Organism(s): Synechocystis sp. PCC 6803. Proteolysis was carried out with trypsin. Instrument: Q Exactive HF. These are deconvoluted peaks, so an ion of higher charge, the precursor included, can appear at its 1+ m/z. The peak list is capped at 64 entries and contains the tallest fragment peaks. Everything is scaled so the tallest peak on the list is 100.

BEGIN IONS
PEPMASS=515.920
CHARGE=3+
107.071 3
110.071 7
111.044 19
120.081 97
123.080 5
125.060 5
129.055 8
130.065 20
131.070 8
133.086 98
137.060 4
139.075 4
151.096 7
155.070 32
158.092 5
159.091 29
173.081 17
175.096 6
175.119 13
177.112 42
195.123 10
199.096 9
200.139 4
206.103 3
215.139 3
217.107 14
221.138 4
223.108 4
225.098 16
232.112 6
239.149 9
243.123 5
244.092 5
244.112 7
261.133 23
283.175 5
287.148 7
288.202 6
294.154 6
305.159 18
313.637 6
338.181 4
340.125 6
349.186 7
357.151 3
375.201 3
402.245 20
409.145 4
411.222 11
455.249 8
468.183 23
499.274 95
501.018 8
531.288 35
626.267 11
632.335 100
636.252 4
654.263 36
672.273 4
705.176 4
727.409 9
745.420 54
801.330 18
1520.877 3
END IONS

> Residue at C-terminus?
It is arginine (R).

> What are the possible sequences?
SHDQWFLTENIR (almost certain, 99%)

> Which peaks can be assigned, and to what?
175.12,y1
288.20,y2
402.25,y3
531.29,y4
632.34,y5
745.42,y6
225.10,b2
340.13,b3
468.18,b4
654.26,b5
801.33,b6
158.09,y1-NH3
727.41,y6-H2O
636.25,b5-H2O
626.27,a5
215.14,int(LT)
244.09,int(DQ)
110.07,immonium H
120.08,immonium F
159.09,immonium W

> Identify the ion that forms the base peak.
Ion: y5. m/z: 632.335. Corresponds to the last 5 residues (TENIR), charge 1+.

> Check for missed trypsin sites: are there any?
There are none.

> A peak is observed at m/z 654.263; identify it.
The peak at m/z 654.263 is assigned to b5, which represents the first 5 residues (SHDQW), charge 1+.

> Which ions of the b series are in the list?
b2, b3, b4, b5 and b6.